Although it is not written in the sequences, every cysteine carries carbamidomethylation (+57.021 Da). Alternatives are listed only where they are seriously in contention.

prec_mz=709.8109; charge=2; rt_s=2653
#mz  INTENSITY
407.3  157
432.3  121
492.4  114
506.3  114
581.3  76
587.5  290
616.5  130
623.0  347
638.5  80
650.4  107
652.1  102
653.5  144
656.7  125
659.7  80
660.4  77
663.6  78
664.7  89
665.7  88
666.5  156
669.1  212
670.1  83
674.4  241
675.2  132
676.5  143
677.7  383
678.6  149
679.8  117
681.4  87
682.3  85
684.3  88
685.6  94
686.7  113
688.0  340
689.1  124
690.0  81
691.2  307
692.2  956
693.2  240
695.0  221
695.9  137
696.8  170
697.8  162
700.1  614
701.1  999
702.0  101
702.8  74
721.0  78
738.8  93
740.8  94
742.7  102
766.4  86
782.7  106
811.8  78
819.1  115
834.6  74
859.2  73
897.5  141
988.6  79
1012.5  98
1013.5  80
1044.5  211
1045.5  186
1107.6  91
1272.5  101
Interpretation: SSAEM(ox)EDFVLM(ox)K (secure, 99%)
Modified residues: oxidation on M5 and oxidation on M11
Calculated monoisotopic mass: 1417.6105 Da
Taxon: Mus musculus
Fragment ions:
m/z 407.3: y3
m/z 506.3: y4
m/z 653.5: y5
m/z 897.5: y7
m/z 1044.5: y8
m/z 587.5: y9++
m/z 623.0: y10++
m/z 666.5: y11++
m/z 766.4: b7
m/z 1012.5: b9
m/z 1272.5: b11
m/z 1107.6: b10-H2O
m/z 701.1: p-H2O++
m/z 1013.5: b9 isotope

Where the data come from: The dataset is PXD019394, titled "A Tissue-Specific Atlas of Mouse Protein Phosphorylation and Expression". Organism: Mus musculus. The sample: run type: fraction series; material: brain; extract: whole proteome, in-gel tryptic digest; fraction: 1. The digestion used trypsin. The instrument in this experiment was LTQ Orbitrap; ions were fragmented by CID. Fragments were measured at unit resolution, so match them within 0.5 m/z.